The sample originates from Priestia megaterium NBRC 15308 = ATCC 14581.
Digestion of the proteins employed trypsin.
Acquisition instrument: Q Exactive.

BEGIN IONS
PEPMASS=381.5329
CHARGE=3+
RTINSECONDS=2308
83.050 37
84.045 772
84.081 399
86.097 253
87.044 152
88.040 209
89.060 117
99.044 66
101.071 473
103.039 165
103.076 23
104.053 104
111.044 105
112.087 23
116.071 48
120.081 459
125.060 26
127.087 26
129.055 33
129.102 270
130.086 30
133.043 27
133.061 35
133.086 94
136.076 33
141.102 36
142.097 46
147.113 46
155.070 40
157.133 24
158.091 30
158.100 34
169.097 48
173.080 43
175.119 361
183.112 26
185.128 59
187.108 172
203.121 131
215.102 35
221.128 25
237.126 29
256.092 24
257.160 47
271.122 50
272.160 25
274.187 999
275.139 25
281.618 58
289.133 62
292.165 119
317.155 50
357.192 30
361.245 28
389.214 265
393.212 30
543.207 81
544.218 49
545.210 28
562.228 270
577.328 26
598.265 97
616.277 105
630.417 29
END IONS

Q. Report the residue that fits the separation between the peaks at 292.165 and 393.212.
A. Taking the difference yields 101.047, in agreement with threonine (T), residue mass 101.048.

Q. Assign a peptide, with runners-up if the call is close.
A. KYTFDVDVR (firm, 99%)

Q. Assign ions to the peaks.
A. imm. K-17 at 84.08; imm. D at 88.04; imm. R-17 at 112.09; imm. F at 120.08; imm. Y at 136.08; y1-17 at 158.09; y1 at 175.12; y2-17 at 257.16; y2 at 274.19; b2-17 at 275.14; b2 at 292.17; y3 at 389.21; b3 at 393.21

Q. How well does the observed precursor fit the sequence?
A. Error in ppm: +0.1 (calculated m/z 381.5329).

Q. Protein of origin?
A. Large ribosomal subunit protein uL23 (rplW, A0A0B6ANY5), residues 25 to 33.

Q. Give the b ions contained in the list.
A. b2 and b3.

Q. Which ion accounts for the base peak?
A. It is y2 at m/z 274.187: the last 2 residues (VR), charge 1+.